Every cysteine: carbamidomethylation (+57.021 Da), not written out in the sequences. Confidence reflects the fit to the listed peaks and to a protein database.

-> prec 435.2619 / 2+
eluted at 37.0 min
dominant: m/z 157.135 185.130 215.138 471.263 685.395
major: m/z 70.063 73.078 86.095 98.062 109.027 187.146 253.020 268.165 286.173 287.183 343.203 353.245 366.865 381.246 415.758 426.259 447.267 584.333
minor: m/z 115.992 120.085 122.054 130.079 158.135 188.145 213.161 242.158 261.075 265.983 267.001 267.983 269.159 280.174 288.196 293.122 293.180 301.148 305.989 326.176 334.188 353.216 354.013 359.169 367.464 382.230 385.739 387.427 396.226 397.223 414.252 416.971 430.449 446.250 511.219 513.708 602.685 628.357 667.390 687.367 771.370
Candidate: AITIGAPAR 98%
Formula: C38H68N12O11
Theoretical neutral mass: 868.5131 Da
Taxon: Haloferax mediterranei
Measured neutral mass: 868.509 Da
Order not fixed by the main ion series: A1-I2, P7-R9
Peak annotations: 70.063: immonium P, 86.095: immonium L/I, 157.135: a2, 185.130: b2, 215.138: int IT, 268.165: b3-H2O, 286.173: b3, 326.176: y3-NH3, 343.203: y3, 381.246: b4-H2O, 397.223: y4-NH3, 414.252: y4, 426.259: precursor-H2O++, 471.263: y5, 667.390: y7-H2O, 685.395: y7

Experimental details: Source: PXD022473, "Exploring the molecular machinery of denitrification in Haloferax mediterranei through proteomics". Sampled organism(s): Haloferax mediterranei ATCC 33500. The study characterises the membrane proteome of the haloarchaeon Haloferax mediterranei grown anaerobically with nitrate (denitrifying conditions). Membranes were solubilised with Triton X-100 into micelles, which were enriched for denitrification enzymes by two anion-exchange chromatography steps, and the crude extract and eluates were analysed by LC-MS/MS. Experimental condition: strain: R-4 (ATCC 33500); material: membrane fraction (detergent micelles); genotype: wild type; treatment: anaerobic with 50 mM nitrate (denitrifying); time: 6 days anaerobic incubation; medium: 20% salt water with 0.5% yeast extract; extract: Triton X-100 solubilised membrane proteins; method: reversed-phase peptide LC, positive ESI QTOF, Auto MS/MS. Digestion was done with trypsin. How were the ions fragmented? By CID.